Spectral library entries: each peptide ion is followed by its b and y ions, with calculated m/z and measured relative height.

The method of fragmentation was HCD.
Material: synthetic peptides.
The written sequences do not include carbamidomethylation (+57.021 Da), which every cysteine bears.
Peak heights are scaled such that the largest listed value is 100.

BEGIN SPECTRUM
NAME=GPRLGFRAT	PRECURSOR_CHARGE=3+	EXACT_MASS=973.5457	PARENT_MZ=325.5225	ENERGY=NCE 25
mass,Intensity,label
120.066,14,y1
155.081,5,b2
156.095,13,b3^2
191.103,2,y2
212.637,3,b4^2
241.148,1,b5^2
247.640,5,y4^2
276.150,2,y5^2
311.183,36,b3
347.204,33,y3
392.732,34,b7^2
410.743,100,y7^2
424.267,7,b4
428.251,12,b8^2
459.269,95,y8^2
481.288,13,b5
494.272,50,y4
551.294,64,y5
628.357,2,b6
664.378,6,y6
END SPECTRUM

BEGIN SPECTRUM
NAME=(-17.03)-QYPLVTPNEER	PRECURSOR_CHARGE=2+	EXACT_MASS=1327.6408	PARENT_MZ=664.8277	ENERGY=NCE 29
mass,Intensity,label
175.119,4,y1
304.162,4,y2
322.654,2,y5^2
372.155,56,b3
485.239,31,b4
527.780,24,y9^2
547.247,1,y4
584.308,7,b5
644.300,62,y5
685.356,9,b6
745.348,100,y6
844.416,30,y7
957.500,7,y8
1054.553,2,y9
END SPECTRUM

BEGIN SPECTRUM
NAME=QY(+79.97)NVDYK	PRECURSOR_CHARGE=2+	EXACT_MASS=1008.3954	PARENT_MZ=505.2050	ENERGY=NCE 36
mass,Intensity,label
147.113,68,y1
310.176,100,y2
372.096,11,b2
425.203,31,y3
486.138,5,b3
524.271,7,y4
585.207,1,b4
638.314,7,y5
700.234,3,b5
881.344,4,y6
END SPECTRUM

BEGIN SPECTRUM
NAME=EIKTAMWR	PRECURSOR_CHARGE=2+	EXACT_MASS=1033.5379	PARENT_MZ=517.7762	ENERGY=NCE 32
mass,Intensity,label
175.119,11,y1
243.134,4,b2
361.198,8,y2
371.229,2,b3
396.713,33,y6^2
453.255,6,y7^2
472.277,2,b4
492.239,16,y3
563.276,47,y4
664.324,100,y5
792.419,43,y6
END SPECTRUM

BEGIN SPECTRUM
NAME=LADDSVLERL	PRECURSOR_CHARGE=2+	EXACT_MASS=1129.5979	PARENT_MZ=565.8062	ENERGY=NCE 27
mass,Intensity,label
132.102,9,y1
185.128,43,b2
288.203,5,y2
300.155,16,b3
415.182,11,b4
417.246,13,y3
500.259,7,b9^2
502.214,5,b5
530.330,39,y4
601.283,5,b6
629.398,21,y5
716.430,30,y6
831.457,22,y7
946.484,100,y8
999.511,7,b9
1017.521,43,y9
END SPECTRUM

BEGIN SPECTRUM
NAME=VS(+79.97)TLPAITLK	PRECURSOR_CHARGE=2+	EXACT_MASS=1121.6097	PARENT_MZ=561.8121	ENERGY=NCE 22
mass,Intensity,label
147.113,3,y1
260.197,2,y2
267.074,13,b2
321.713,8,y6^2
361.245,10,y3
368.122,4,b3
378.255,1,y7^2
428.779,1,y8^2
474.329,2,y4
481.206,17,b4
512.278,4,y9^2
545.366,2,y5
642.419,100,y6
649.296,1,b6
755.503,11,y7
762.380,2,b7
856.550,18,y8
1023.549,10,y9
END SPECTRUM

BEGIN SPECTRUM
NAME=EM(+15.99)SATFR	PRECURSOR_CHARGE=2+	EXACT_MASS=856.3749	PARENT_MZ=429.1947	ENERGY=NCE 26
mass,Intensity,label
175.119,11,y1
277.085,6,b2
322.187,20,y2
364.673,5,y6^2
423.235,48,y3
494.272,24,y4
581.304,100,y5
728.340,1,y6
END SPECTRUM